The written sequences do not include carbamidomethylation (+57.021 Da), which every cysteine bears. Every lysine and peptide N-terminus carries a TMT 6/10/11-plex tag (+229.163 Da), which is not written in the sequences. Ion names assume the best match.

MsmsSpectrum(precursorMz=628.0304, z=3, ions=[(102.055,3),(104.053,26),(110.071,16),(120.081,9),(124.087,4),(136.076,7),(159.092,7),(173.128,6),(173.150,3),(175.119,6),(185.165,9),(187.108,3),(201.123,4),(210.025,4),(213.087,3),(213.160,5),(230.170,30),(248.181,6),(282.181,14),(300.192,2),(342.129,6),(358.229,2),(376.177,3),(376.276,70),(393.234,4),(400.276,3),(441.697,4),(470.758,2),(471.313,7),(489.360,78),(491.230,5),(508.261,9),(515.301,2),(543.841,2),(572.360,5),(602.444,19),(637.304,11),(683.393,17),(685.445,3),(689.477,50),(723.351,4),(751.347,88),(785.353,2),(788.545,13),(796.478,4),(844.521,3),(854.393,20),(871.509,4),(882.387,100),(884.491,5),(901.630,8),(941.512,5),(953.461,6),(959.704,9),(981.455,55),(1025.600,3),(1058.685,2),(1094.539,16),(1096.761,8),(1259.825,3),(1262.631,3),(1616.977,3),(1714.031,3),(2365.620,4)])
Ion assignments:
imm E 102.06
imm M 104.05
imm Y 136.08
internal SL-CO 173.13
internal VL-CO 185.17
internal VS 187.11
internal SL 201.12
internal VL 213.16
whole tag 230.17
internal LVS-H2O 282.18
internal LVS 300.19
y(1) 376.28
b(1) 393.23
y(2) 489.36
b(2) 508.26
y(3) 602.44
b(3) 637.30
y(4) 689.48
a(4) 723.35
b(4) 751.35
y(5) 788.55
a(5) 854.39
b(5) 882.39
y(6) 901.63
a(6) 953.46
b(6) 981.46
b(7) 1094.54
b(9)-H2O 1262.63
Possible identities:
  YDENMVLVSLLK | very high
Molecular formula: C80[13C]8H146N16[15N]2O24S
Precursor error: +0.3 ppm
Share of listed intensity explained: 79%
From protein: Ubiquitin-like modifier-activating enzyme ATG7 (ATG7, O95352)
Position in protein: 203-214
Measured neutral mass: 1881.069 Da
Residues whose order the peaks leave open: none

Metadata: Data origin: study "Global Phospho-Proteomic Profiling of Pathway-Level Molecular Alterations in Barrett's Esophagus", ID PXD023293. Derived from Homo sapiens. The sample: material: esophageal biopsy; multiplexed: Barrett's esophagus, paired adjacent normal and non-Barrett's control biopsies. Enzyme: trypsin. The peptides were measured on Q Exactive HF-X. Multiply charged fragments may be listed at their singly charged m/z, since the data were charge-deconvoluted.